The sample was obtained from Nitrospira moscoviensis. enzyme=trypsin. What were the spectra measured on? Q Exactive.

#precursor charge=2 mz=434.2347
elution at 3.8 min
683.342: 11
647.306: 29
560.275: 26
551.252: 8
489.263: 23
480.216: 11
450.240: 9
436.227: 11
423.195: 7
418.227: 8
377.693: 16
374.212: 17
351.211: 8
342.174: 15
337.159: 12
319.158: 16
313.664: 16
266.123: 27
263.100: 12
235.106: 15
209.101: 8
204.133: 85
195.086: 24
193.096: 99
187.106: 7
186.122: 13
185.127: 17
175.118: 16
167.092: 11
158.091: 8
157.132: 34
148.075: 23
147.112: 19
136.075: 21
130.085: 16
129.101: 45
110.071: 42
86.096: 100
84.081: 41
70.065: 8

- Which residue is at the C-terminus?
  Residue: lysine (K).

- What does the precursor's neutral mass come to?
  That works out to 866.455 Da: (m/z − 1.00728) × 2.

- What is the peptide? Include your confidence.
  {"LAGHAVDGK": "99%"}

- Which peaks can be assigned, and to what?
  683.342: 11 [y7]
647.306: 29 [unknown]
560.275: 26 [unknown]
551.252: 8 [unknown]
489.263: 23 [y5]
480.216: 11 [unknown]
450.240: 9 [b5]
436.227: 11 [unknown]
423.195: 7 [internal-HAVD]
418.227: 8 [y4]
377.693: 16 [y8²⁺]
374.212: 17 [unknown]
351.211: 8 [unknown]
342.174: 15 [y7²⁺]
337.159: 12 [internal-AGHA]
319.158: 16 [y3]
313.664: 16 [y6²⁺]
266.123: 27 [internal-AGH]
263.100: 12 [unknown]
235.106: 15 [unknown]
209.101: 8 [internal-HA]
204.133: 85 [y2]
195.086: 24 [internal-GH]
193.096: 99 [unknown]
187.106: 7 [y2-NH3]
186.122: 13 [y2-H2O]
185.127: 17 [b2]
175.118: 16 [unknown]
167.092: 11 [internal-GH-CO]
158.091: 8 [unknown]
157.132: 34 [a2]
148.075: 23 [unknown]
147.112: 19 [y1]
136.075: 21 [unknown]
130.085: 16 [y1-NH3]
129.101: 45 [y1-H2O]
110.071: 42 [H immonium]
86.096: 100 [L/I immonium]
84.081: 41 [K-NH3 immonium]
70.065: 8 [unknown]

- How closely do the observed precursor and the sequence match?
  m/z calculated: 434.2378. Resulting error: -7.1 ppm.